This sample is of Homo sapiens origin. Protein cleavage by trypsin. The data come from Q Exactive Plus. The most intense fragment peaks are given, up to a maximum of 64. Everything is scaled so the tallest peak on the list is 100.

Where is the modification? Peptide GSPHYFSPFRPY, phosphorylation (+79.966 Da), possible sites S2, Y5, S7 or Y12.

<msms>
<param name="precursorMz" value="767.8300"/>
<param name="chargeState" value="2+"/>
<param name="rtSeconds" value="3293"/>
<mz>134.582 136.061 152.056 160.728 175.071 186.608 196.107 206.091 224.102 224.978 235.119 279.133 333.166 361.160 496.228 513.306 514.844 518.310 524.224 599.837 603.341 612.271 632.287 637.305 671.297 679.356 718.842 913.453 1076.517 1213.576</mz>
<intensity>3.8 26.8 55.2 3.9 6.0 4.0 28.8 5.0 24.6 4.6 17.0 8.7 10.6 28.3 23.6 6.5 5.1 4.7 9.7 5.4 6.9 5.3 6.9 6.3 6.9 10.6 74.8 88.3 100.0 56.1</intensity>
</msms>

site: S2 | peptide: GS[Phospho]PHYFSPFRPY. The fragment evidence, y8 at 1076.517 and y9 at 1213.576, agrees with S2 but not with Y5. What is seen for y7 at 913.453, y8 at 1076.517 and y9 at 1213.576 fits S2 and does not fit S7. Fits S2, not Y12: y7 at 913.453, y8 at 1076.517 and y9 at 1213.576.

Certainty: very strong, 99%
Matched peaks:
* 279.133 = y2
* 679.356 = y5
* 913.453 = y7
* 1076.517 = y8
* 1213.576 = y9
* 224.102 = b3-H3PO4
* 361.160 = b4-H3PO4
* 524.224 = b5-H3PO4
* 671.297 = b6-H3PO4
* 718.842 = prec-H3PO4++
* 235.119 = int. PH